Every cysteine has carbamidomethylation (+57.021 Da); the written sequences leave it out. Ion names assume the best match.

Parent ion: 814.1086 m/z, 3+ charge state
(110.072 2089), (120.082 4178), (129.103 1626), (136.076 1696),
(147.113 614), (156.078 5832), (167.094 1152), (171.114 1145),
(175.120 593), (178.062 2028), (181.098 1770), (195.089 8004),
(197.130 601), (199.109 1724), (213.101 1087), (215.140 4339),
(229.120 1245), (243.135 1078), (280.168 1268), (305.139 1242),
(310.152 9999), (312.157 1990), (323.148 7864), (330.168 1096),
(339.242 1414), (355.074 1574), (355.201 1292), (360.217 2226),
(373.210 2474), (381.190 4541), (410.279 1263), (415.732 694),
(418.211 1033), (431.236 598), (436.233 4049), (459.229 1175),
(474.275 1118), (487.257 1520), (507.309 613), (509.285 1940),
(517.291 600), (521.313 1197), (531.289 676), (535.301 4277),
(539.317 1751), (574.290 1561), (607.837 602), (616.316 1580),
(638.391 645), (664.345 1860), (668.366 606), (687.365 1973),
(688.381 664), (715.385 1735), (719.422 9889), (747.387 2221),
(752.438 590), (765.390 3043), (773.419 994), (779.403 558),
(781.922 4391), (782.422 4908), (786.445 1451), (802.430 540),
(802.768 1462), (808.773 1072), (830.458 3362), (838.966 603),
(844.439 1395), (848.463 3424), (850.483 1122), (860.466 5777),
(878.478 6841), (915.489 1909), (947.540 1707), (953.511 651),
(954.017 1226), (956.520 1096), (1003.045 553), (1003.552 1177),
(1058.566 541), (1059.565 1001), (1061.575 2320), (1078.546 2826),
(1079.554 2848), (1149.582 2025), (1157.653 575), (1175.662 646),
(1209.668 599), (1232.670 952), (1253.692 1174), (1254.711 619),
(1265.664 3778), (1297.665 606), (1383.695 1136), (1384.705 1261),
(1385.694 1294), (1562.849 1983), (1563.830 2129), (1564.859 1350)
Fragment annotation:
ion	m/z
y1 +H	156.078
y2 +G	213.101
y3 +P	310.152
y4 +A	381.190
y5 +K	509.285
y7 +PL	719.422
y7²⁺	360.217
y8 +E	848.463
y9 +V	947.540
y9²⁺	474.275
y10 +N	1061.575
y10²⁺	531.289
y12 +GF	1265.664
y15 +PTV	1562.849
y15²⁺	781.922
y18²⁺ +ETL	953.511
y19²⁺ +V	1003.045
b2 +GH	195.089
b3 +Q	323.148
b4 +L	436.233
b5 +V	535.301
b6 +E	664.345
b7 +T	765.390
b8 +L	878.478
b12	1232.670
b14²⁺ +FN	747.387
y8-H2O	830.458
y8-H2O²⁺	415.732
y15-NH3²⁺	773.419
b3-H2O	305.139
b5-H2O	517.291
b8-H2O	860.466
b10-H2O	1058.566
b12-H2O²⁺	607.837
a2	167.094
a5	507.309
a8	850.483
int PT-CO	171.114
int PT-H2O	181.098
int TL-H2O	197.130
int PT	199.109
int TL	215.140
int VE	229.120
int VET-H2O	312.157
int VET	330.168
int PLK	339.242
int PTVG	355.201
int PLKA	410.279
int VGFN	418.211
imm. H	110.072
imm. F	120.082
y15²⁺+i	782.422
y18²⁺+i	954.017
y19²⁺+i	1003.552
Shortlist:
1. GHQLVETLPTVGFNVEPLKAPGH - almost certain
Modifications: none; Elemental formula: C111H174N30O32; Explained intensity: 71%

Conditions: Biological source: Homo sapiens. MS2 fragmentation method: HCD.